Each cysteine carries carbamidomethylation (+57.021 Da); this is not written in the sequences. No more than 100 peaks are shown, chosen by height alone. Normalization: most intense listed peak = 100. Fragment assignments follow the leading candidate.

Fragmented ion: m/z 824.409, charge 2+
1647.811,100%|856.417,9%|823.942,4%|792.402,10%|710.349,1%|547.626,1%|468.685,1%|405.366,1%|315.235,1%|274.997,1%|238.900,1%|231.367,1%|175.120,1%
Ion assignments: [(175.120, "y1 +R"), (792.402, "y8"), (710.349, "y13 2+"), (856.417, "b7"), (1647.811, "precursor")]
Interpretation: IDRELNDGMTTAVGR, probability 60%

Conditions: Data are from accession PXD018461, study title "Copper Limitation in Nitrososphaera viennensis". Species of origin: Nitrososphaera viennensis EN76. The study examines how the soil ammonia-oxidizing archaeon Nitrososphaera viennensis responds to copper limitation induced by the chelator TETA. Transcriptomics compared copper-limited and copper-replete cultures. Proteomics covered only two copper-limited cultures harvested on day 13, with no control proteomes. Experimental condition: strain: EN76; material: cells; treatment: copper limitation (TETA chelator); time: 13 days; extract: TRIzol protein extract. Enzymatic digestion was performed using trypsin. Tandem mass spectra were obtained on Q Exactive Plus. Fragments with a clear isotope pattern were recalculated as singly charged ions.